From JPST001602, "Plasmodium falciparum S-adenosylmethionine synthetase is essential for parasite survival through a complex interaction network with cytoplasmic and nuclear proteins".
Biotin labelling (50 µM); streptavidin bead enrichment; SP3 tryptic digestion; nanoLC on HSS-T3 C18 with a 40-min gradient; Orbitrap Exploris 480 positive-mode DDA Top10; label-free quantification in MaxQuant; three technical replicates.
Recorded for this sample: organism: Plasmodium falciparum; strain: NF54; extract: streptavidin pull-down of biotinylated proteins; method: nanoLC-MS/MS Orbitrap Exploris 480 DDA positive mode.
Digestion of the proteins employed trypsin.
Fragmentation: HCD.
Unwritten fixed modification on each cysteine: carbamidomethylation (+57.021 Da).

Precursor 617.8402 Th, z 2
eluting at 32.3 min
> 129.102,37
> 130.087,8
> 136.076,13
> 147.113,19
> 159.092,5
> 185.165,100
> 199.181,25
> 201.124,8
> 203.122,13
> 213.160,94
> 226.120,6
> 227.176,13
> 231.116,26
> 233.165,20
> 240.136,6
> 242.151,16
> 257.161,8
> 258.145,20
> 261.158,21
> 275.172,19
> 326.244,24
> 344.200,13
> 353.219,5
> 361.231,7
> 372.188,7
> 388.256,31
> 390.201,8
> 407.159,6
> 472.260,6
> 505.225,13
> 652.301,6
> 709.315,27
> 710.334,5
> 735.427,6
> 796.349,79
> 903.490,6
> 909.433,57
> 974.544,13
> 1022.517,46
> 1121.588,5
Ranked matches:
1) LVILSGFDENK	confident, 99%
Bonds covered: 10 of 10; Observed mass: 1233.666 Da
Annotated peaks: {"129.102": "y1-H2O", "130.087": "y1-NH3", "147.113": "y1", "185.165": "a2", "199.181": "internal IL-CO", "201.124": "internal LS", "213.160": "b2", "227.176": "internal IL", "240.136": "internal LSG-H2O", "258.145": "internal LSG", "261.158": "y2", "326.244": "b3", "372.188": "y3-H2O", "390.201": "y3", "407.159": "internal SGFD", "505.225": "y4", "652.301": "y5", "709.315": "y6", "796.349": "y7", "909.433": "y8", "1022.517": "y9", "1121.588": "y10"}